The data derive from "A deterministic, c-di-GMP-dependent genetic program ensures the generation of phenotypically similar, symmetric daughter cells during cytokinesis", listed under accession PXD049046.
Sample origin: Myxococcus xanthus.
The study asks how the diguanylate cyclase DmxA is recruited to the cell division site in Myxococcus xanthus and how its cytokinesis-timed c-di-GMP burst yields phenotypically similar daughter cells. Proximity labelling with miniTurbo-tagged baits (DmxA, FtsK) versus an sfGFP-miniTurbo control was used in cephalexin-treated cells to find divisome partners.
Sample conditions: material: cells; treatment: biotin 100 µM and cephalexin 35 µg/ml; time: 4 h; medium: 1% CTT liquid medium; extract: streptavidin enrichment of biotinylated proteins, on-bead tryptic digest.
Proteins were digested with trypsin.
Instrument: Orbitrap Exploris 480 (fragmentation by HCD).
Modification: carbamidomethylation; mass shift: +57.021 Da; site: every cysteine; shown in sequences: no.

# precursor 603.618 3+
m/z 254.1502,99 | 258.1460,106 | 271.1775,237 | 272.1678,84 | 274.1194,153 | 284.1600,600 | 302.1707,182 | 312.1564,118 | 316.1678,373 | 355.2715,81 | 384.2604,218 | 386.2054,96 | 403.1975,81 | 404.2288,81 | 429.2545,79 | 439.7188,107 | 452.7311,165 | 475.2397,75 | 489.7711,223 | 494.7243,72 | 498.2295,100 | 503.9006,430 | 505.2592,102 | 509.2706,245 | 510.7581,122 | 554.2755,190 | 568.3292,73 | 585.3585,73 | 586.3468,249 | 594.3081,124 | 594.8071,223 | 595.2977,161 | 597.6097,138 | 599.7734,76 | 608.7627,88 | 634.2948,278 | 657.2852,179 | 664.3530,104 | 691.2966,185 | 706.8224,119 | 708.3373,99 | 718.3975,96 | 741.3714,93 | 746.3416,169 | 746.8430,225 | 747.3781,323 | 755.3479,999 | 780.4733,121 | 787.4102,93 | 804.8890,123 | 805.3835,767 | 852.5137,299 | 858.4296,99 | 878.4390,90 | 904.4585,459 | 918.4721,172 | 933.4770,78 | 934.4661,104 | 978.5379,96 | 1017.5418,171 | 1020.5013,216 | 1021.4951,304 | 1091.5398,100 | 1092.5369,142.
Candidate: EAVPVDLEPLGNDQFK and a calcium ion in place of two protons (+37.947 Da), position not fixed by the fragments [very weak, 30%] / EAVPVDLELPGNDQFK + a calcium ion in place of two protons (+37.947 Da) (site open) [very weak, 5%]
Labelled peaks (top candidate):
312.16 internal-PVD
404.23 y3-H2O
503.90 y13+++
597.61 p-H2O+++
599.77 y10++
634.29 y5-NH3
657.29 y11++
691.30 y6-NH3
706.82 y12++
708.34 y6
746.34 y13-H2O++
746.84 y13-NH3++
755.35 y13++
804.89 y14++
918.47 y8